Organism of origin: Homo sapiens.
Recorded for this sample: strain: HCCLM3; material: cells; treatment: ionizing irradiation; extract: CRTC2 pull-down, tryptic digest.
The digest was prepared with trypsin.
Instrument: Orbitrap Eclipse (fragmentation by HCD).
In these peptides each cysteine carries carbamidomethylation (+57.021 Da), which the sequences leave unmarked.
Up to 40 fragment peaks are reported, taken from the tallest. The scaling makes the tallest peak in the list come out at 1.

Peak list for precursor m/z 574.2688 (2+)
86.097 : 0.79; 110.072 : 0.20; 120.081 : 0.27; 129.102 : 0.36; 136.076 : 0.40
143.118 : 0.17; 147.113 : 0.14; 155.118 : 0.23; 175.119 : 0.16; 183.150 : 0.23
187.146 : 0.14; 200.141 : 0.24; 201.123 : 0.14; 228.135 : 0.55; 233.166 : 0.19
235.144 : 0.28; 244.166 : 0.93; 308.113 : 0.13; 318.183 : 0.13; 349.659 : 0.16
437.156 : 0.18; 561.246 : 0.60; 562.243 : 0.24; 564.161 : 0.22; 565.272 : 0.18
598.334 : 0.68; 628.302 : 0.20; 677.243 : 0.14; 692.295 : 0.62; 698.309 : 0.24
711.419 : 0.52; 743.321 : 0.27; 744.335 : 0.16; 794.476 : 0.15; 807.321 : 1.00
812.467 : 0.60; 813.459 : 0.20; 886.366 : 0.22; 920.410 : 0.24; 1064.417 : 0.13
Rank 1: GGILDGEM(ox)DPK - firm
Theoretical neutral mass: 1146.5227 Da; Precursor mass error: +0.3 ppm; Matched intensity: 42%
Peak labels:
ion	m/z
L/I immonium	86.10
y1-H2O	129.10
y1	147.11
a3	200.14
b3	228.14
y2	244.17
y6	692.30
y7-CH4SO	743.32
y7	807.32
b9-H2O	886.37
y8	920.41